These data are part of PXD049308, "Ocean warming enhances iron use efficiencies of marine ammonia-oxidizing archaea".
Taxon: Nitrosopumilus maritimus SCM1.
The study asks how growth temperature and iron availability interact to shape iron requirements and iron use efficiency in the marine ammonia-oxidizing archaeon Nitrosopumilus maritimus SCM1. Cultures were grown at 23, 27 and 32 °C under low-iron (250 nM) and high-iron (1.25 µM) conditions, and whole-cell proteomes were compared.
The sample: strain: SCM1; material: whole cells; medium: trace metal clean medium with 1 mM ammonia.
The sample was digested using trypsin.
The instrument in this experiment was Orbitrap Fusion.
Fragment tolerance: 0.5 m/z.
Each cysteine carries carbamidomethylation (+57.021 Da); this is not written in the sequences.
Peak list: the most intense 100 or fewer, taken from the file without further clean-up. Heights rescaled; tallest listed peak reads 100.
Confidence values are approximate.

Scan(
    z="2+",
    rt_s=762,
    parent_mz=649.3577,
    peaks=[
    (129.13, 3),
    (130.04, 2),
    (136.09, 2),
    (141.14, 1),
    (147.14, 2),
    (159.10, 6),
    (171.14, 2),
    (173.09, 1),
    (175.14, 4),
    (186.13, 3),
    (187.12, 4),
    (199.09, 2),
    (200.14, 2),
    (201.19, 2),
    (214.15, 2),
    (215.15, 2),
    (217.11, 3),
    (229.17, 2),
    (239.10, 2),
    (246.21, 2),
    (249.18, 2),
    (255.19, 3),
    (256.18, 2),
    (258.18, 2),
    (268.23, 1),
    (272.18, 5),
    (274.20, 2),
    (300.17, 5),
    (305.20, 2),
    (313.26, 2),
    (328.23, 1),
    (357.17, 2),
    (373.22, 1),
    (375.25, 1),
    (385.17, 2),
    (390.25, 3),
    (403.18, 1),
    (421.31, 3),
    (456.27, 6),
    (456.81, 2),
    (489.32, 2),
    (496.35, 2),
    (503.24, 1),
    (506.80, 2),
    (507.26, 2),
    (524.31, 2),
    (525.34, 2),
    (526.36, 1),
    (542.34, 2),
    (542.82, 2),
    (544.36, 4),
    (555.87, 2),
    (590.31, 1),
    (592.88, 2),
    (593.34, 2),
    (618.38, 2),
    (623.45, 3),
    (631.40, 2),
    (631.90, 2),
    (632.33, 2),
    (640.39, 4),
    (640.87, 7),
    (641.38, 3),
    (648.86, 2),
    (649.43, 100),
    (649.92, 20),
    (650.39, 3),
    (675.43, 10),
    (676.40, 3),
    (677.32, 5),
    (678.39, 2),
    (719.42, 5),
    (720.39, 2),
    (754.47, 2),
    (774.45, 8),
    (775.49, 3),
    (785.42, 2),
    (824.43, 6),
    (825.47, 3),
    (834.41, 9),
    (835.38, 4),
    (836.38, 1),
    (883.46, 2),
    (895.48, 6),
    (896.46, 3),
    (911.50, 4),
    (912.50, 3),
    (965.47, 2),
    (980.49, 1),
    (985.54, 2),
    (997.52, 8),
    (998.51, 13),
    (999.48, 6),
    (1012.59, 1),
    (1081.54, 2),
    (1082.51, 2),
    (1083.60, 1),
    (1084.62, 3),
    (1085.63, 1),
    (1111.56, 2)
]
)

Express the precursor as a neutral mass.
Using (m/z − 1.00728) × 2, the mass is 1296.701 Da.

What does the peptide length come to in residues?
The peptide is 13 residues long.

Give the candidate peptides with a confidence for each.
LTATHVMGGAIAR - very strong, 99%

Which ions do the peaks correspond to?
- y7, 675.43
- y8, 774.45
- y9++, 456.27
- parent-H2O++, 640.39
- a2, 187.12
- y9, 911.50
- y6, 544.36
- y1, 175.14
- y8 M+1, 775.49
- b6, 623.45
- y9 M+1, 912.50
- y7 M+1, 676.40
- y2-NH3, 229.17
- y12++, 592.88
- a3, 258.18
- y2, 246.21
- b7, 754.47
- b2, 215.15
- y10++, 506.80
- y11++, 542.34
- b5, 524.31
- a5, 496.35
- b3-H2O, 268.23
- y11, 1083.60
- y10, 1012.59